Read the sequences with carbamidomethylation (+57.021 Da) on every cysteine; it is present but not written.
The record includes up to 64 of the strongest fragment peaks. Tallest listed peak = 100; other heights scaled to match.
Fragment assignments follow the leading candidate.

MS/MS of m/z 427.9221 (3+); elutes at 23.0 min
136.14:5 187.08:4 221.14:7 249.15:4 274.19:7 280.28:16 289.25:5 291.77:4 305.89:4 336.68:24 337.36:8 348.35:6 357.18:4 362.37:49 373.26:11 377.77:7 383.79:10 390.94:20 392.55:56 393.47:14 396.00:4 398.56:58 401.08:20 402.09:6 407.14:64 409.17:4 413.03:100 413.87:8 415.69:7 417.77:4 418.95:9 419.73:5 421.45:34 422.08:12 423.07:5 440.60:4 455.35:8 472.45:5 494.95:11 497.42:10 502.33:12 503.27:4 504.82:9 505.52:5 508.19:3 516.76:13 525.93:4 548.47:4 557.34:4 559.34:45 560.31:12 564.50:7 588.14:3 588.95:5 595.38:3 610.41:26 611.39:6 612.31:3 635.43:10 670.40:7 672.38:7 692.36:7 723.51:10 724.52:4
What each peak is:
| m/z | ion |
|---|---|
| 274.19 | y_2 +VR |
| 373.26 | y_3 +V |
| 502.33 | y_4 +E |
| 559.34 | y_5 +G |
| 280.28 | y_5++ |
| 672.38 | y_6 +L |
| 336.68 | y_6++ |
| 548.47 | y_10++ |
| 187.08 | b_2 +GE |
| 610.41 | b_6 |
| 723.51 | b_7 +L |
| 362.37 | b_7++ |
| 390.94 | b_8++ +G |
| 455.35 | b_9++ +E |
| 504.82 | b_10++ +V |
| 422.08 | precursor-H2O+++ |
| 503.27 | y_4 isotope |
| 560.31 | y_5 isotope |
| 611.39 | b_6 isotope |
| 724.52 | b_7 isotope |
Candidate: GEKPVVLGEVVR
Probability: 99%
Also possible: none
Monoisotopic mass: 1280.7452 Da; Mass error: -0.6 ppm; Explained intensity: 34%; Cleavages seen: 6 of 11; Neutral mass: 1280.744 Da

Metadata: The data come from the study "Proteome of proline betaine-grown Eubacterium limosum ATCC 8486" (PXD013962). Species of origin: Eubacterium limosum. Recorded for this sample: strain: ATCC 8486; material: cells; medium: defined medium with 50 mM proline betaine; treatment: growth substrate proline betaine. The peptides result from digestion with trypsin. Acquired on Orbitrap Fusion. Fragment masses are of low resolution, good to about 0.5 m/z.